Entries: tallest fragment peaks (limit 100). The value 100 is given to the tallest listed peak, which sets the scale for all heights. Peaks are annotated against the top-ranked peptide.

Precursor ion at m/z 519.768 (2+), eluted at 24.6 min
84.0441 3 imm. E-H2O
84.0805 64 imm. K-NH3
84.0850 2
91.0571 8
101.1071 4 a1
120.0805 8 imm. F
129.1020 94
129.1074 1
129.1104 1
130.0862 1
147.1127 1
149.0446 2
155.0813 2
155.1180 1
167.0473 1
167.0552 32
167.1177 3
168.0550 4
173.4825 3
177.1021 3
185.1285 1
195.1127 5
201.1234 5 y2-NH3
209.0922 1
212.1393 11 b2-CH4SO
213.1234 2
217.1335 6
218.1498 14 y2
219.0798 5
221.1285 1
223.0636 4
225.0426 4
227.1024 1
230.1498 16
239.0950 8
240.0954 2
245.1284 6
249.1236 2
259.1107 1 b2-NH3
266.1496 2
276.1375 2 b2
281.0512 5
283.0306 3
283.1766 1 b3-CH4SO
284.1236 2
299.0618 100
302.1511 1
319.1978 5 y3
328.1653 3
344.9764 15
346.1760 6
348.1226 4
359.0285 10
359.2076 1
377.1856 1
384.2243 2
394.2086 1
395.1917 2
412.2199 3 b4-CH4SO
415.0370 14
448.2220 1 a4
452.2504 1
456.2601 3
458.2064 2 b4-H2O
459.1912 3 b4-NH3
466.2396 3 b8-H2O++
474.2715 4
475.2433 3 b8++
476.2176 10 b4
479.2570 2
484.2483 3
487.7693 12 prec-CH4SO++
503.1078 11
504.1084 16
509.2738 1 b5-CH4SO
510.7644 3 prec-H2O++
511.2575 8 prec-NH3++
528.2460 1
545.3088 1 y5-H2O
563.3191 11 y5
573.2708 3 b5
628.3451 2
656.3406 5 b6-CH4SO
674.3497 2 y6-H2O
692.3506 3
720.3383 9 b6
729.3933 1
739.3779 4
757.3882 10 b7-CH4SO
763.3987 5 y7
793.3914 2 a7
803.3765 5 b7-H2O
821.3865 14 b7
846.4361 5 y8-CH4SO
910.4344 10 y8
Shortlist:
- KM[Oxidation]AEPFTKA | secure
Molecular formula: C46H75N11O14S
Theoretical neutral mass: 1037.5216 Da
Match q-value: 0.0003
Protein: Exportin-5 (XPO5, Q9HAV4)
Taxon: Homo sapiens
Observed mass: 1037.521 Da
Stretches of unproven order: A3-E4

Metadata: Organism: Homo sapiens. There was no protease digestion in this experiment. Fragmentation: HCD; instrument: Orbitrap Fusion.